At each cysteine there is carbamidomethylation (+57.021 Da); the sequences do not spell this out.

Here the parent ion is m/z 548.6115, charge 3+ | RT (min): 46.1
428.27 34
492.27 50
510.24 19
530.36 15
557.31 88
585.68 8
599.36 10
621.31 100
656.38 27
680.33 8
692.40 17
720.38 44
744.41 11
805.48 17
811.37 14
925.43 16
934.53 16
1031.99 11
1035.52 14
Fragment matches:
- 492.27: y4
- 621.31: y5
- 720.38: y6
- 1035.52: y9
- 510.24: b4
- 811.37: b7
- 428.27: y4-CH4SO
- 557.31: y5-CH4SO
- 656.38: y6-CH4SO
Call: SFQFVSDLVEGLM(+15.99)R
Assignment confidence: highly likely, 90%
Could also be: none close
Modifications: oxidation on M13; Neutral mass: 1642.813 Da; Stretches of unproven order: S1-F4, S6-D7, G11-R14

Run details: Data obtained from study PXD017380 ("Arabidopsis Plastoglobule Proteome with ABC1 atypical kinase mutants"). Species sampled: Arabidopsis thaliana. Recorded for this sample: strain: Col-0; time: 2.5 weeks growth; medium: soil, 16 hour photoperiod. Enzyme used for proteolysis: trypsin. The instrument in this experiment was Q Exactive.